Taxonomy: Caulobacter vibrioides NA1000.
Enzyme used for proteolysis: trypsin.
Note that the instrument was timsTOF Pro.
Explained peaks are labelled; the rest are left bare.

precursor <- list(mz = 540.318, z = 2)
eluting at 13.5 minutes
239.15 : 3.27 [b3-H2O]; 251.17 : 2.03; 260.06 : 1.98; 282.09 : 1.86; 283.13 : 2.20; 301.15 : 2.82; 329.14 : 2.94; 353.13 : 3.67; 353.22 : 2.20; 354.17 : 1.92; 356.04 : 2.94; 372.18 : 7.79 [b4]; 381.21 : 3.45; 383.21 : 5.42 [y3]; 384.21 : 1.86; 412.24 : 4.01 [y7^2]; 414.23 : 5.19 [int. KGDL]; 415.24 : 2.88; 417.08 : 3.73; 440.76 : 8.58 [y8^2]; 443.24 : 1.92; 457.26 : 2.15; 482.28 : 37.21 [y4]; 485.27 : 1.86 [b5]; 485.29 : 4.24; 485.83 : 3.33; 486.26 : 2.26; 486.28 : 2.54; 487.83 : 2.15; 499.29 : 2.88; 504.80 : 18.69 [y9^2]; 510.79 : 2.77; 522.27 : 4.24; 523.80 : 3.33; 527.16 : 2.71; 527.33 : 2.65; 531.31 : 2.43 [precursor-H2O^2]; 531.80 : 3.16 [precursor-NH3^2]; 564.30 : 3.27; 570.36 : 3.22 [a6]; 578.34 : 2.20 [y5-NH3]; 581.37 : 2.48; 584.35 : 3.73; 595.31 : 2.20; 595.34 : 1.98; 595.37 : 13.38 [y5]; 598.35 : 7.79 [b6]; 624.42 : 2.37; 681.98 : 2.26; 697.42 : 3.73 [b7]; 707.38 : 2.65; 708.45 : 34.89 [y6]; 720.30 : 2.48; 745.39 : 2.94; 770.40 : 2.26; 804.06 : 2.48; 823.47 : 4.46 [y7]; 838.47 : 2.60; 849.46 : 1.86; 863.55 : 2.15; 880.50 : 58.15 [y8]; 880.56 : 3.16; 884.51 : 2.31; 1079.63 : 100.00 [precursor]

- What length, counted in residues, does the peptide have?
  10 residues in total.

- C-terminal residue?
  R, that is, arginine.

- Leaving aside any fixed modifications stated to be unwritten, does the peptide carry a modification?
  Modifications to report: none.

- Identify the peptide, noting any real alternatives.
  AKGDLIVHAR (confidence 0.99)

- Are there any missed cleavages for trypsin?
  The count is 1, after K2.

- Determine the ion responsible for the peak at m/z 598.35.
  What appears at m/z 598.35 is b6, namely the first 6 residues (AKGDLI), charge 1+.

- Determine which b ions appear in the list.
  b4, b5, b6 and b7.